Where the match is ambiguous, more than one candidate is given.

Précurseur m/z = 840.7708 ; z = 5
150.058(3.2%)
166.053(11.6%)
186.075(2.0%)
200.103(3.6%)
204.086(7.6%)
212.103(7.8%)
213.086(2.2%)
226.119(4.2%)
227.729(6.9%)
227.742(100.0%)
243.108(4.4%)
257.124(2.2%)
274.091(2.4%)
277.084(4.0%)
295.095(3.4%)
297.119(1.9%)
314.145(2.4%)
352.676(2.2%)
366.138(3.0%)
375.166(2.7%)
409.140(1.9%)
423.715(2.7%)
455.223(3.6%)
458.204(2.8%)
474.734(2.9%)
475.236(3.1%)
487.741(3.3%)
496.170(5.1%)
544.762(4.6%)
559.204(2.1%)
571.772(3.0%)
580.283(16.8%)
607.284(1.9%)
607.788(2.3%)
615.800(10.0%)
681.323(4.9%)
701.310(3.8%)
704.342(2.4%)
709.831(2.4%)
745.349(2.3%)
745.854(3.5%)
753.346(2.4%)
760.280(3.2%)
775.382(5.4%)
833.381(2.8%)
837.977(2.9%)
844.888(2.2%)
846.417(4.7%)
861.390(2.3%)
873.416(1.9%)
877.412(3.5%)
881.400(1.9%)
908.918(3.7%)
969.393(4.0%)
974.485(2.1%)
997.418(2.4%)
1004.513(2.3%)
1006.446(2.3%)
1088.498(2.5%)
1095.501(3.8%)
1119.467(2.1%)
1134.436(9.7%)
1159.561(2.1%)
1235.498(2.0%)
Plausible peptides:
- NPHVQQAAQNAAMGAAQGAMNQPQTQYSATPNYTYSNEM(+15.99): 0.99
Elemental formula: C174H263N53O63S3; Calculated monoisotopic mass: 4198.8167 Da; Intensity explained: 49%; Cleavages seen: 22 of 38
Annotated peaks:
- 580.283: b_11 2+
- 166.053: y_1
- 615.800: b_12 2+
- 1134.436: y_9
- 212.103: b_2
- 775.382: b_7
- 496.170: y_4
- 681.323: b_13 2+
- 846.417: b_8
- 544.762: b_10 2+
- 243.108: int QN
- 226.119: int QP
- 277.084: y_2-H2O
- 701.310: b_14-NH3 2+
- 1095.501: b_22 2+
- 908.918: b_19 2+
- 200.103: int QA
- 455.223: int QPQT
- 745.854: b_15 2+ M+1
- 295.095: y_2
- 487.741: b_9 2+
- 760.280: y_6
- 571.772: b_11-NH3 2+
- 423.715: b_8 2+
- 375.166: int PNY
- 314.145: int AQN
- 709.831: b_14 2+
- 704.342: b_6
- 607.788: b_12-NH3 2+ M+1
- 745.349: b_15 2+
- 352.676: b_6 2+
- 257.124: int QQ
- 844.888: b_17 2+
- 974.485: b_9
- 1159.561: b_11
- 1235.498: y_10
- 409.140: y_3
- 607.284: b_12-NH3 2+
- 873.416: b_18 2+

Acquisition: The digest was prepared with trypsin. Dissociation method: HCD.